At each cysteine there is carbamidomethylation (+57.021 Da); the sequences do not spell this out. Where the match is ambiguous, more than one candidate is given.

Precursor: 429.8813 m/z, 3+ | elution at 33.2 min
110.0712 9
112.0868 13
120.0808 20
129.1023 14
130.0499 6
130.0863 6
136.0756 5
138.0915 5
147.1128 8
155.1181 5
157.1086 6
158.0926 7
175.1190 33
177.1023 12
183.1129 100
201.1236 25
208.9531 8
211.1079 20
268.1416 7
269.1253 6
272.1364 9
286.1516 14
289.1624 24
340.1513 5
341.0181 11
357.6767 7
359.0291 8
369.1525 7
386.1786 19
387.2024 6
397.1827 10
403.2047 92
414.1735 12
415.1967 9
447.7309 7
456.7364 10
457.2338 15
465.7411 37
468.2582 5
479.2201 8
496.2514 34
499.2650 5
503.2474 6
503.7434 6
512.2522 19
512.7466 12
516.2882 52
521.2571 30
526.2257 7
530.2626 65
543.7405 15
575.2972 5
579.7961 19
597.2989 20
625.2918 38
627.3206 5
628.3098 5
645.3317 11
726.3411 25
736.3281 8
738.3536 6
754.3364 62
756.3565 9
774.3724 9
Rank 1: EVEREELNNR
Chance of being right: 0.99
Next best: n/a
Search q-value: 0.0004; Observed mass: 1286.622 Da
Assigned peaks: 403.2047 = y3+; 530.2626 = y8++; 754.3364 = b6-H2O+; 516.2882 = y4+; 625.2918 = b5-H2O+; 465.7411 = y7++; 496.2514 = b4-H2O+; 175.1190 = y1+; 521.2571 = y8-H2O++; 201.1236 = a2+; 289.1624 = y2+; 211.1079 = b2-H2O+; 386.1786 = y3-NH3+; 579.7961 = y9++; 286.1516 = internal ER; 112.0868 = Imm-R-NH3; 645.3317 = y5+; 456.7364 = y7-H2O++; 397.1827 = internal ERE-H2O; 272.1364 = y2-NH3+; 415.1967 = internal ERE; 774.3724 = y6+; 756.3565 = y6-H2O+; 158.0926 = y1-NH3+; 268.1416 = internal ER-H2O; 157.1086 = y1-H2O+; 627.3206 = y5-H2O+; 499.2650 = y4-NH3+; 340.1513 = b3-H2O+; 628.3098 = y5-NH3+

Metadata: The proteins underwent trypsin digestion. Data were collected with HCD fragmentation on Orbitrap Exploris 480.